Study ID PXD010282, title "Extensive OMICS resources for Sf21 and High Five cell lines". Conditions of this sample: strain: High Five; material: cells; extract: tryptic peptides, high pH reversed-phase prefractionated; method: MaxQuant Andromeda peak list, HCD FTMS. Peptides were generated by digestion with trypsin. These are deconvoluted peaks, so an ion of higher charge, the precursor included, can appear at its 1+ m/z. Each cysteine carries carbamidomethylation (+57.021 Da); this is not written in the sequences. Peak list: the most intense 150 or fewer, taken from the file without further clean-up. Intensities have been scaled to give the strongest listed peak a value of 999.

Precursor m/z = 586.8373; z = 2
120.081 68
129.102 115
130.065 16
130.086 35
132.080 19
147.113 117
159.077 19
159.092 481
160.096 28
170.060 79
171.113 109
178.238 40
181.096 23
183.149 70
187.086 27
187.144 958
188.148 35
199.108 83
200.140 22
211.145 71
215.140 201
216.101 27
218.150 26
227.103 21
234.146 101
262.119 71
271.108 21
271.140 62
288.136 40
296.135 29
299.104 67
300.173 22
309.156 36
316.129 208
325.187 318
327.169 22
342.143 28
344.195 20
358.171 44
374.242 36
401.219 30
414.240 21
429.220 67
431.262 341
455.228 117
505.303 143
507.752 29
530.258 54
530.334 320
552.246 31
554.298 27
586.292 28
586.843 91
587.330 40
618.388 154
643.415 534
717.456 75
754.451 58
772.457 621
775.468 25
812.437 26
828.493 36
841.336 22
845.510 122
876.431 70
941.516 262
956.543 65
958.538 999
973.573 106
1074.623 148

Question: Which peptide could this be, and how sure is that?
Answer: TLWEIVGNLK
Conf.: 99%

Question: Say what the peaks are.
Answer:
129.10,y1-H2O
130.09,y1-NH3
147.11,y1
159.09,W immonium
160.10,W immonium isotope
187.14,a2
188.15,a2 isotope
215.14,b2
271.14,internal VGN
288.14,internal WE-CO
300.17,internal LW
316.13,internal WE
374.24,y3
401.22,b3
414.24,y4-NH3
431.26,y4
530.26,b4
530.33,y5
643.42,y6
754.45,y7-H2O
772.46,y7
941.52,y8-NH3
958.54,y8

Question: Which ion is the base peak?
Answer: m/z 958.538 is y8: the last 8 residues (WEIVGNLK), charge 1+.

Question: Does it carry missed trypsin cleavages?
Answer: Missed cleavages: none.